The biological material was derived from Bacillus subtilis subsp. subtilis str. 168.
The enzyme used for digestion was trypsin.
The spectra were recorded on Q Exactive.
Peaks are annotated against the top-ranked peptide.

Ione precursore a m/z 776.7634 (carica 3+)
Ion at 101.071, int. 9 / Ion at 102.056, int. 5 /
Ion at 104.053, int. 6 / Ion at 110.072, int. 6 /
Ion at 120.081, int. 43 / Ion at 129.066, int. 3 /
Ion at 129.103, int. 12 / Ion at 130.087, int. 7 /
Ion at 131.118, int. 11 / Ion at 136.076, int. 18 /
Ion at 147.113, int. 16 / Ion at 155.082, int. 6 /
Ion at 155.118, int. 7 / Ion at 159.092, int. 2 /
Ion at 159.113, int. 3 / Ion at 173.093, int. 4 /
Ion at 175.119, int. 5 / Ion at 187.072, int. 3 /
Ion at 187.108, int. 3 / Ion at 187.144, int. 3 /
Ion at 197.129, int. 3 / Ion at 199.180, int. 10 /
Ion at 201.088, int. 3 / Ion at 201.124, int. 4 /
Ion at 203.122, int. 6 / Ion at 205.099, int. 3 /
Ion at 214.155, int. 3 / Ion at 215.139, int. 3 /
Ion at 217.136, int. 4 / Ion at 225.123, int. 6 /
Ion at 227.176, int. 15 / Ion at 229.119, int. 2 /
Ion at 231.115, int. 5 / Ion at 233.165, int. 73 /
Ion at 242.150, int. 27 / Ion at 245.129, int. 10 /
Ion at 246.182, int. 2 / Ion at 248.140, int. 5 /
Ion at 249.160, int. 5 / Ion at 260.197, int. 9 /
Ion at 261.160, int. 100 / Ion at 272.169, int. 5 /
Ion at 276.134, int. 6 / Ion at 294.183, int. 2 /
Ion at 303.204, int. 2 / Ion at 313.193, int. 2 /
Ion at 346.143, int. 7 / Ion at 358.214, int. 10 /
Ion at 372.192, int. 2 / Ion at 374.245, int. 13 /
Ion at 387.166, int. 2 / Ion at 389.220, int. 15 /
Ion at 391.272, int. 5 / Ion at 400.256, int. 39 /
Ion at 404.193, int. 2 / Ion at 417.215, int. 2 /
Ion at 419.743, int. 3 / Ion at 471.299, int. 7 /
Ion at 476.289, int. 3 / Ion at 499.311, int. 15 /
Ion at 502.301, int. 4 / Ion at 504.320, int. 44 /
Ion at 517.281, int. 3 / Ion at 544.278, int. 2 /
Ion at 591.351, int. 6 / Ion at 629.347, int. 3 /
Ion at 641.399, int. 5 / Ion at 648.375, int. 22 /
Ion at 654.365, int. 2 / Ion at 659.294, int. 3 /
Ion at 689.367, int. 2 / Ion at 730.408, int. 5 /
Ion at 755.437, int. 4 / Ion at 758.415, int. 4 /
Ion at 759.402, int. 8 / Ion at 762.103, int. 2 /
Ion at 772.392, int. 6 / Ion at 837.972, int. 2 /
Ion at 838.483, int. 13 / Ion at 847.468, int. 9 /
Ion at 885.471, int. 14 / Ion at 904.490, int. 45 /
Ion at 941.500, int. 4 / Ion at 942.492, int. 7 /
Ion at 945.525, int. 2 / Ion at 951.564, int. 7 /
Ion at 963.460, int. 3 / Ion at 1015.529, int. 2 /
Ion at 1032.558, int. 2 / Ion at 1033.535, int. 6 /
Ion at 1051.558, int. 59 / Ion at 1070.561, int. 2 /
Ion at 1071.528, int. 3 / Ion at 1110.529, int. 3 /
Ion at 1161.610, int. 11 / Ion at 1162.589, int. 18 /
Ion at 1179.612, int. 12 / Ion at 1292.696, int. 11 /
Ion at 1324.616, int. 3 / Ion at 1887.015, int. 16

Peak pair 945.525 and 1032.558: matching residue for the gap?
The distance between the peaks is 87.033, which fits the residue mass of serine (S), 87.032.

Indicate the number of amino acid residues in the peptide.
Length: 21 residues.

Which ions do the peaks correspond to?
m/z 261.160: b5-H2O^2
m/z 120.081: immonium F
m/z 1887.015: y17
m/z 499.311: y4
m/z 838.483: b8
m/z 951.564: b9
m/z 942.492: b18-NH3^2
m/z 104.053: immonium M
m/z 155.082: b2-H2O
m/z 175.119: y1
m/z 272.169: y2
m/z 102.056: immonium E
m/z 173.093: b2
m/z 476.289: b9^2
m/z 419.743: b8^2
m/z 837.972: y15^2
m/z 945.525: y8
m/z 654.365: b6
m/z 1032.558: y9
m/z 689.367: y12^2
m/z 1015.529: y9-NH3

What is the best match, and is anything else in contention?
ATLRPDLAILTMSGFLEARPR [0.99]

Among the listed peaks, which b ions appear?
b2, b6, b8 and b9.

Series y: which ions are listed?
y1, y2, y4, y8, y9, y12, y15 and y17.